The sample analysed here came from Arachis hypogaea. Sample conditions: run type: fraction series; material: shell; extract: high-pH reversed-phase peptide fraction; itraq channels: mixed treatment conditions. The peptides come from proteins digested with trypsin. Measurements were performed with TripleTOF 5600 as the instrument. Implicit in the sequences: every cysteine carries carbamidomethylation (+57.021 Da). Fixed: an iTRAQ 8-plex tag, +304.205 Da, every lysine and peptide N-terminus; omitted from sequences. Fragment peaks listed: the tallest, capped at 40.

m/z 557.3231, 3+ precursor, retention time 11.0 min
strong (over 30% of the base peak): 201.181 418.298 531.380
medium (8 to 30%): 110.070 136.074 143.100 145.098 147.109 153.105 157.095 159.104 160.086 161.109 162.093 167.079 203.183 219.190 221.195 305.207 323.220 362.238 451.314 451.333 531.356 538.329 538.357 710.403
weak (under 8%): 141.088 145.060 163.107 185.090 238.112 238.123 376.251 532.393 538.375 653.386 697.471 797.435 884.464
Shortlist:
- LIPSASSGDSK [very high, 99%]
Mods: only the fixed ones | Elemental formula: C58[13C]14H124N18[15N]2O24 | Mass error: -2.0 ppm | Explained intensity: 38% | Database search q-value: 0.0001
Annotated peaks:
mz,ion
418.298,b1
451.314,y1
531.380,b2
538.357,y2
653.386,y3
710.403,y4
797.435,y5
884.464,y6